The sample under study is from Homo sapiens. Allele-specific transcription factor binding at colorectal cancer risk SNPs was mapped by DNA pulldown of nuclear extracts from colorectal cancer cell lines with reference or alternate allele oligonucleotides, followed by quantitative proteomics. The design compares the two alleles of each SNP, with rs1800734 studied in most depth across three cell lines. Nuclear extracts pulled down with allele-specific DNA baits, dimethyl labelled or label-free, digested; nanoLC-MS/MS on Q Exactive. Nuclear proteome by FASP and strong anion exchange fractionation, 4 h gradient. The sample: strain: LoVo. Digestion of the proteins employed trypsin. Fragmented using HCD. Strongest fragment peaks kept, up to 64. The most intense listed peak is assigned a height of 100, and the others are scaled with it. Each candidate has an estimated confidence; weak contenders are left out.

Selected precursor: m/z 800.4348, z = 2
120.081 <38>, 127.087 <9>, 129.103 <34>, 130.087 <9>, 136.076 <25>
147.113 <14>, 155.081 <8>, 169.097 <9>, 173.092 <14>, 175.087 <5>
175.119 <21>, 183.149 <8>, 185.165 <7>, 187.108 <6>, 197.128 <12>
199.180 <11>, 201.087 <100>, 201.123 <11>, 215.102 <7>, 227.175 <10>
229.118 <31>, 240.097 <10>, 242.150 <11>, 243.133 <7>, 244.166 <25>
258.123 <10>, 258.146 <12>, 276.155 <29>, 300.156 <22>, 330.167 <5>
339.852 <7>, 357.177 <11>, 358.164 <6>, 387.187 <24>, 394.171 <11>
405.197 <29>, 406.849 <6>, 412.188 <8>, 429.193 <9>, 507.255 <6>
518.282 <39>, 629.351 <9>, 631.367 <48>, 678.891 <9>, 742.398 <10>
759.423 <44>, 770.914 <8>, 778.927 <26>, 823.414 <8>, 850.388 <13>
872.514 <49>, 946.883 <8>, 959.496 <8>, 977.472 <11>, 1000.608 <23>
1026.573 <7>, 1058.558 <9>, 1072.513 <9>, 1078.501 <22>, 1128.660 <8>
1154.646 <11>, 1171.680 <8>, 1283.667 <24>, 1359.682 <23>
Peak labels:
y1: 147.11
y2: 276.16
y3: 405.20
y4: 518.28
y5: 631.37
y6: 759.42
y7: 872.51
y9: 1171.68
b2: 201.09
b3: 300.16
b4: 429.19
y1-H2O: 129.10
y1-NH3: 130.09
y2-H2O: 258.15
y3-H2O: 387.19
y6-NH3: 742.40
y8-NH3: 1026.57
y9-NH3: 1154.65
y10-NH3: 1283.67
a2: 173.09
int LL-CO: 199.18
int EV-CO: 201.12
int LL: 227.18
int EV: 229.12
int LQ: 242.15
int LE: 243.13
int VEQ: 357.18
int EVE: 358.16
Best candidate: AEVEQK[+43.0058]LQLLEEK, probability 0.60; alternatively [+43.0058]-AEVEQKLQLLEEK, probability 0.40
These differ only in where the modification sits.
From protein: Cell division cycle and apoptosis regulator protein 1 (CCAR1, Q8IX12)
Precursor neutral mass: 1598.855 Da